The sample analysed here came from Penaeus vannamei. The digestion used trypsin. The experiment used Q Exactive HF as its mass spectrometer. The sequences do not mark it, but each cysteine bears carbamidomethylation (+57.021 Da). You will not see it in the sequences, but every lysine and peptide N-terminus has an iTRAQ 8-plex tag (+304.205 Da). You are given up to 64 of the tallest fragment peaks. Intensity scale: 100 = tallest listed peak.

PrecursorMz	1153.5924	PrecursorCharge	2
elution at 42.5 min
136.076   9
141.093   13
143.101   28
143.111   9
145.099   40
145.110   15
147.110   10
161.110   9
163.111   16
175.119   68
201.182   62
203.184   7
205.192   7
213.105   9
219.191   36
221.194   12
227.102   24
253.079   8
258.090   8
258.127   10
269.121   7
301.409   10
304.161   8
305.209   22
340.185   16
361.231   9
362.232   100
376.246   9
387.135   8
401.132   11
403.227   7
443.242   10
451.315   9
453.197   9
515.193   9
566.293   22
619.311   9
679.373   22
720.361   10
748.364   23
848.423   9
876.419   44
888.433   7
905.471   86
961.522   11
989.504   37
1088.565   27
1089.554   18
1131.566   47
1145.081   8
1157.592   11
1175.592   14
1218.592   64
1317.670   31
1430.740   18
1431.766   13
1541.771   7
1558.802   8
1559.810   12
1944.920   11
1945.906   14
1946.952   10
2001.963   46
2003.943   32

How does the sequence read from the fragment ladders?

With a charge of 2+, the precursor at m/z 1153.5924 amounts to 2305.170 Da as a neutral molecule.

y fragments, read from the C-terminus, starting with one water and one proton (19.018):
y1 175.119: +156.101 = R
y2 304.161: +129.042 = E
y3 403.227: +99.066 = V
y4 566.293: +163.066 = Y
y5 679.373: +113.080 = L/I
y7 905.471: +226.098 = a gap (could be E + P, in either order)
y9 1131.566: +226.095 = a gap (could be E + P, in either order)
y10 1218.592: +87.026 = S
y11 1317.670: +99.078 = V
y12 1430.740: +113.070 = L/I
y13 1558.802: +128.062 = Q
y ion 1944.920: +386.118 = a gap (residues unknown)
MH+ - last y ion: 361.26 = G with the terminal +304.21

b ladder as read from the N-terminus, with a proton (1.007) as the base:
b1 362.232: +361.225 = G with the terminal +304.21
b3 619.311: +257.079 = a gap (could be C(+57.02) + P, in either order)
b4 748.364: +129.053 = E
b5 876.419: +128.055 = Q
b6 989.504: +113.085 = L/I
b7 1088.565: +99.061 = V
b8 1175.592: +87.027 = S

The steps fix G[257.079 Da]EQLVS[226.095 Da][226.098 Da]LYVER, where a mass stands for residues that they leave open. Each L may be isoleucine.

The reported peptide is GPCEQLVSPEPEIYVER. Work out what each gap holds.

PC[+57.0215] weighs 257.083, for the gap of 257.079.
PE weighs 226.095, for the gap of 226.095.
PE weighs 226.095, for the gap of 226.098.
Total: 2305.157 Da calculated, 2305.170 Da from the precursor.

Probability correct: 99%
Ions assigned: imm. Y 136.08, y1 175.12, internal-PE 227.10, internal-PC 258.09, y2 304.16, whole tag 305.21, internal-PEI 340.19, b1 362.23, y3 403.23, internal-PEPE 453.20, y4 566.29, b3 619.31, y5 679.37, a4 720.36, b4 748.36, a5 848.42, b5 876.42, y7-NH3 888.43, y7 905.47, b6 989.50, b7 1088.57, y9 1131.57, precursor-NH3^2 1145.08, b8-H2O 1157.59, b8 1175.59, y10 1218.59, y11 1317.67, y12 1430.74, y13-NH3 1541.77, y13 1558.80, y13 iso1 1559.81, y16 1944.92